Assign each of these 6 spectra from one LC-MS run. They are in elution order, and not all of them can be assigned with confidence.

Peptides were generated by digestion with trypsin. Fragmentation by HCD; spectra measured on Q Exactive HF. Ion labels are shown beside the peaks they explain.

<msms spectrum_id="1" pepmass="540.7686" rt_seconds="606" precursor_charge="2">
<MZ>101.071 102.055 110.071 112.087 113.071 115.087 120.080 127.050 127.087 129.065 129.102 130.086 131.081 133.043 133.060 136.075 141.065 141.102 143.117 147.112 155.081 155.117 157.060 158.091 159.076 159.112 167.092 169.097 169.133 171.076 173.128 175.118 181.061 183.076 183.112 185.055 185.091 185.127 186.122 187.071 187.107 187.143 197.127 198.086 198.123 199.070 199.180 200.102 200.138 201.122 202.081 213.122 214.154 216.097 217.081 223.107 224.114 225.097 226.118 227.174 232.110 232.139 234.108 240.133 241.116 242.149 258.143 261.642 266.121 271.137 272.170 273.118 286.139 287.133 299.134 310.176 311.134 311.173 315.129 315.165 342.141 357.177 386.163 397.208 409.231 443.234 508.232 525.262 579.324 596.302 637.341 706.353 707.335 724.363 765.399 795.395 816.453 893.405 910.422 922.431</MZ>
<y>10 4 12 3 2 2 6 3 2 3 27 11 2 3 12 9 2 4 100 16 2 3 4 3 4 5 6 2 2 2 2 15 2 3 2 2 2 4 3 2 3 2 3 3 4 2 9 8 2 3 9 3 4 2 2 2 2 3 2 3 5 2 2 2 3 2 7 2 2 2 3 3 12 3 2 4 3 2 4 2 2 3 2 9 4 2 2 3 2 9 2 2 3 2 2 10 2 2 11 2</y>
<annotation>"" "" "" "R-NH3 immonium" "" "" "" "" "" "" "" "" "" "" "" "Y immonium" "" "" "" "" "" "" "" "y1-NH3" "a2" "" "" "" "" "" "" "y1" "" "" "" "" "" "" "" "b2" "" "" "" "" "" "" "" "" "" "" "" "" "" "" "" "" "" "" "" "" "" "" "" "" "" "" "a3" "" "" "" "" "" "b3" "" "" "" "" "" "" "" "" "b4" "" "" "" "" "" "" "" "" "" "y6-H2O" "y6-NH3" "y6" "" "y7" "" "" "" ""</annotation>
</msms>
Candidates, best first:
* DAVASLADYR (outside chance, 25%)
* DAVASIADYR (outside chance, 25%)
* none of these (uncertain, 50%)

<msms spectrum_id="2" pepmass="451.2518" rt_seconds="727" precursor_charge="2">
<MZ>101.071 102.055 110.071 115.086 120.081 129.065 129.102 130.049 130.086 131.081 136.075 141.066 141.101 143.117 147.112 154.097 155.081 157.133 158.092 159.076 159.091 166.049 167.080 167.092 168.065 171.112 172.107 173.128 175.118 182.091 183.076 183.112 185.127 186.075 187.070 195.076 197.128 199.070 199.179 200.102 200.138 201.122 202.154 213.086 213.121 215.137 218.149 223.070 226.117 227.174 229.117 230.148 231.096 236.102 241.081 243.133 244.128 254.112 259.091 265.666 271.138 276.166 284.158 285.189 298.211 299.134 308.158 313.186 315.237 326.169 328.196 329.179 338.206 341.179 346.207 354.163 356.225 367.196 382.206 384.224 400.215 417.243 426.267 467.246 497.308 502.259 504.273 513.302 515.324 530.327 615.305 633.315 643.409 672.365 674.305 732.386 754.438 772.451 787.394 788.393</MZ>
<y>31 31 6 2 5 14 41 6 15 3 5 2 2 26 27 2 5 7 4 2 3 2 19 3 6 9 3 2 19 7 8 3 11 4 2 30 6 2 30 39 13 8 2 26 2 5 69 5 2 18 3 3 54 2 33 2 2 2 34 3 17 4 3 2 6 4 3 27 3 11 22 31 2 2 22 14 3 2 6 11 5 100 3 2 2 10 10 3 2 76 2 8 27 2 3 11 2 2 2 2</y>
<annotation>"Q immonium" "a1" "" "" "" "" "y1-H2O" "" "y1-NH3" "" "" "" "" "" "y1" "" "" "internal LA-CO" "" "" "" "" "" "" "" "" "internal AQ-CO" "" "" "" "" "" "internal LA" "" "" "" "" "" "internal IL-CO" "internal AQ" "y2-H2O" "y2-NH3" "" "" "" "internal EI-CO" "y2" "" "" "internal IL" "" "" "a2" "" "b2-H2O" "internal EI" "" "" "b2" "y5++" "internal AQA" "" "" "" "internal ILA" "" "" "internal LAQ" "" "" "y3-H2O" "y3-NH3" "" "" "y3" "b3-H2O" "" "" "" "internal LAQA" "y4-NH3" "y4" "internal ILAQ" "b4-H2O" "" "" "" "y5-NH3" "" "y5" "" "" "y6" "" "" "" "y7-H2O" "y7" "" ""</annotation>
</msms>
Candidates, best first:
* EEILAQAK (secure, 98%)
Monoisotopic mass: 900.4916 Da
Intensity explained: 71%
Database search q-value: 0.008

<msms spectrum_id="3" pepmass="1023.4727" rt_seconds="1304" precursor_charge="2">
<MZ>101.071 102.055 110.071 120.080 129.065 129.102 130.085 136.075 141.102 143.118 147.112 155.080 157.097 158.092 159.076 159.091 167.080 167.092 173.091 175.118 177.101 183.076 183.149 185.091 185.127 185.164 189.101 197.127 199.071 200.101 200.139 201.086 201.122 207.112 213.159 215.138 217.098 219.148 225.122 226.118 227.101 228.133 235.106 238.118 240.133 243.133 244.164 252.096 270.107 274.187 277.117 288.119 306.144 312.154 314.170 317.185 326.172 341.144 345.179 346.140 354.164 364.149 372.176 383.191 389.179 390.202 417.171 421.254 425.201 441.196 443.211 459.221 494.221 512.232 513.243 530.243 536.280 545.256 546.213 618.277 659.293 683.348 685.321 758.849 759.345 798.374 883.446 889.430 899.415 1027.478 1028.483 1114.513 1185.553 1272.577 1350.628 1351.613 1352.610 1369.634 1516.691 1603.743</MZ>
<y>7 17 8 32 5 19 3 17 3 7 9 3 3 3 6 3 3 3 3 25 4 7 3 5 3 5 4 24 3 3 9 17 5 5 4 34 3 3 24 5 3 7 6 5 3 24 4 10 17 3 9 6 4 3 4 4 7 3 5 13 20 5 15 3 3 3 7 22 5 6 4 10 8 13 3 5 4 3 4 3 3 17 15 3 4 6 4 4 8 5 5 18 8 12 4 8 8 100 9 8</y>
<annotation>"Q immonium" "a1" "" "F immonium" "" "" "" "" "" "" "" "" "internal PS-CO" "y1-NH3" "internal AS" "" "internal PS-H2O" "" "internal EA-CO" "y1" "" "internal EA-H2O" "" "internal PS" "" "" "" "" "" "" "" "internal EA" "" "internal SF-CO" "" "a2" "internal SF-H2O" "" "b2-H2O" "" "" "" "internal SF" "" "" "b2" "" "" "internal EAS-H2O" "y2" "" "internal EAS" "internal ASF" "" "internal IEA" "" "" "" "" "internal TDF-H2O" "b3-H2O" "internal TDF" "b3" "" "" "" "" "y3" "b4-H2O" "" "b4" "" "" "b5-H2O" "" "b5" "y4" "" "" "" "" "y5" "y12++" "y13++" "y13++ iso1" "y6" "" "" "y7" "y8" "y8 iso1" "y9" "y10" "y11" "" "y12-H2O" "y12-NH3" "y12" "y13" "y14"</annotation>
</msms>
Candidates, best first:
* EIEASFPSASQTDFDFVR (secure, 99%)
Monoisotopic mass: 2044.9378 Da
Intensity explained: 68%
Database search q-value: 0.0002

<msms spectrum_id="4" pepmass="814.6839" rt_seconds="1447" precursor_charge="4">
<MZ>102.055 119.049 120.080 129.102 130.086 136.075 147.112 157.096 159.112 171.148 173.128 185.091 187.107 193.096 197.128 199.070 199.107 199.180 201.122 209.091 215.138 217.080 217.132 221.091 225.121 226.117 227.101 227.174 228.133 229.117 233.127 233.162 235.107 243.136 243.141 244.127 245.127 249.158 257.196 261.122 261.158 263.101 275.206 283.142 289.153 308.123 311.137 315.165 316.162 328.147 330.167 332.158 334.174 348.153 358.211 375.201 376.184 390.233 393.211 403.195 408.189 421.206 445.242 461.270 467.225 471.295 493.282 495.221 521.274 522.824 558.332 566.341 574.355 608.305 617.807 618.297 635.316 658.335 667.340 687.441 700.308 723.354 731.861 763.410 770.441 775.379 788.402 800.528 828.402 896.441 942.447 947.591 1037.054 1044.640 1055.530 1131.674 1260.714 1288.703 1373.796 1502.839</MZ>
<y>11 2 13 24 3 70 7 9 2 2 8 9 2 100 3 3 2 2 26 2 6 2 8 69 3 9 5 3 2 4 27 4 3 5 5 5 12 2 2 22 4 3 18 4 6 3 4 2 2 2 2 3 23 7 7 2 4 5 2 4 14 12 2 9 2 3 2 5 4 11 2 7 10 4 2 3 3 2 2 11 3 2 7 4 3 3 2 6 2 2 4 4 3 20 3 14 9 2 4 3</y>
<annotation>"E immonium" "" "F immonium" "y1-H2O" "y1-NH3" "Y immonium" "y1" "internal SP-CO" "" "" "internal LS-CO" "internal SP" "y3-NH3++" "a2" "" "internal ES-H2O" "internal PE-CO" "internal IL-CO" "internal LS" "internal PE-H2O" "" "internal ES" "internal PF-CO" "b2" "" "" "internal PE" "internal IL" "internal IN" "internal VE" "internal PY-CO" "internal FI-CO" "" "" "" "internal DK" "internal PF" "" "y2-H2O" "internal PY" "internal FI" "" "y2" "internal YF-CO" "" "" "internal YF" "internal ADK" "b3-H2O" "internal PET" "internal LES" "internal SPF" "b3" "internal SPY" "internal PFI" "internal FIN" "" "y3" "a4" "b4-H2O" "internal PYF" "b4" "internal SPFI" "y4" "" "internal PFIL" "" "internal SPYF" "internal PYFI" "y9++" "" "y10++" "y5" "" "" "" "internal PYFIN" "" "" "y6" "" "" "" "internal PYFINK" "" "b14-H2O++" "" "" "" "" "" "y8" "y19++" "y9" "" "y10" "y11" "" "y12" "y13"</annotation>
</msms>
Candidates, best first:
* GYLSPYFINKPETGSVELESPFILLADKK (secure, 99%)
Monoisotopic mass: 3254.7115 Da
Intensity explained: 86%
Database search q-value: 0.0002

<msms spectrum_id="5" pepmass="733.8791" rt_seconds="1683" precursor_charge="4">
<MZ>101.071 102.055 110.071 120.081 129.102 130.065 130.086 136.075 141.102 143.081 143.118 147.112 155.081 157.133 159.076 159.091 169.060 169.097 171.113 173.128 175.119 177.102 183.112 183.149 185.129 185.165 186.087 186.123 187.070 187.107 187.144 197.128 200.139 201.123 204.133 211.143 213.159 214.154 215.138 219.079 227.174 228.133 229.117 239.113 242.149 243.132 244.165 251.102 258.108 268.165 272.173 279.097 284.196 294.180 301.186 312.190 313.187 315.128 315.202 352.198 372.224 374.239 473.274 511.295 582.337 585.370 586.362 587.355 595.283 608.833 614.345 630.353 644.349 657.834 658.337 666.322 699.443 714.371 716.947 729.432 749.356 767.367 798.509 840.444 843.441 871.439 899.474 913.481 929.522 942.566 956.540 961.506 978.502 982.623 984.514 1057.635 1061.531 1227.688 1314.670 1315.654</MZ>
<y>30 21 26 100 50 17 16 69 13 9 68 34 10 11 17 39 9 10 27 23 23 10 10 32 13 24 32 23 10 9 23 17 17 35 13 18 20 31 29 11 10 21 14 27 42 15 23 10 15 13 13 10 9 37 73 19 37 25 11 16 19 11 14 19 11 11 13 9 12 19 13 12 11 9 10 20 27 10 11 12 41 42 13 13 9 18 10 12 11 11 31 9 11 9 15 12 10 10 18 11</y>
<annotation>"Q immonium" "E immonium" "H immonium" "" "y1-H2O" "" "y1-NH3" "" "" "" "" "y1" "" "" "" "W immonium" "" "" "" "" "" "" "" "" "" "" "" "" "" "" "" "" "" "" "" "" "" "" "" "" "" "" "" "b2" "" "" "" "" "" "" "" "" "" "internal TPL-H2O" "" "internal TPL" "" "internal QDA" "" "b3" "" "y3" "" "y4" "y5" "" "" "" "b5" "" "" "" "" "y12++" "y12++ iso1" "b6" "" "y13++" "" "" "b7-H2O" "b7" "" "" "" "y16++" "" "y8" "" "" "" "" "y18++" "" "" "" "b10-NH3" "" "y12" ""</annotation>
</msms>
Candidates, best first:
* THLQDATPLTLGQEISGWAAM[Oxidation]LAHNLK (secure, 99%)
Monoisotopic mass: 2931.4913 Da
Intensity explained: 29%
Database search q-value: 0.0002

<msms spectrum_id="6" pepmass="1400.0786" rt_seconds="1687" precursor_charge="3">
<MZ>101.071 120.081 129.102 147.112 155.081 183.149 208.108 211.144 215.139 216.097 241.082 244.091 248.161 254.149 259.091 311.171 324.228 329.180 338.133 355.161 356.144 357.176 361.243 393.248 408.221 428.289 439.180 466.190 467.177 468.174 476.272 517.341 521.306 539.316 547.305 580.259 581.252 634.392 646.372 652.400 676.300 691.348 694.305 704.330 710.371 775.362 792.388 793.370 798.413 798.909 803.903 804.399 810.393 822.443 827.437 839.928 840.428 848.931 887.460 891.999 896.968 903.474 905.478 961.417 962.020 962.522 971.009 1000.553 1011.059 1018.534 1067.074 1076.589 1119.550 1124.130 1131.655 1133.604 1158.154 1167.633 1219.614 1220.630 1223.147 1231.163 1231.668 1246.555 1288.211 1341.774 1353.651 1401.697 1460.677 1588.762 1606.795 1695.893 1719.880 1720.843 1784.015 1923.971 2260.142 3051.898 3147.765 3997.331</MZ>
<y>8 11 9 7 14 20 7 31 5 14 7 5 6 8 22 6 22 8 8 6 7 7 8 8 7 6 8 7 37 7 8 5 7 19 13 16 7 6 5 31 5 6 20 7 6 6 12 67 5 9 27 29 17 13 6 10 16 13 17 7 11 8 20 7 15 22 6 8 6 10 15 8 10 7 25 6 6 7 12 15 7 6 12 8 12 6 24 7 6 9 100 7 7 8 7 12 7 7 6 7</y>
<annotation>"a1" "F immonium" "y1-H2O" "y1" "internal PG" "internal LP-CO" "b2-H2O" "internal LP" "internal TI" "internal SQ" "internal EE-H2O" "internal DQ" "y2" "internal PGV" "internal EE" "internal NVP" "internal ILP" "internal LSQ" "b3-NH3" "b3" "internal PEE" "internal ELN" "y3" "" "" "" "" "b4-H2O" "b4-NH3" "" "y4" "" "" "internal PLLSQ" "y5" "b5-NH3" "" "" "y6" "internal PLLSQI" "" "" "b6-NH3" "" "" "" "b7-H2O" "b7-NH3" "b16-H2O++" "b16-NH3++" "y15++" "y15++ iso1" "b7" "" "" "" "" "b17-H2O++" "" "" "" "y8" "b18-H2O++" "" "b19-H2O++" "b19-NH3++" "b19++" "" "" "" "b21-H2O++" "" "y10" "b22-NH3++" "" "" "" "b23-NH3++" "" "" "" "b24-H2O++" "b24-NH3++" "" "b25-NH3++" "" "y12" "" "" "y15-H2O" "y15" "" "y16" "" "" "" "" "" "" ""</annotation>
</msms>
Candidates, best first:
* QPEELNVPVIGGHSGVTILPLLSQIPGVSFTDQEVADLTK (probable, 90%)
Monoisotopic mass: 4197.2209 Da
Intensity explained: 70%
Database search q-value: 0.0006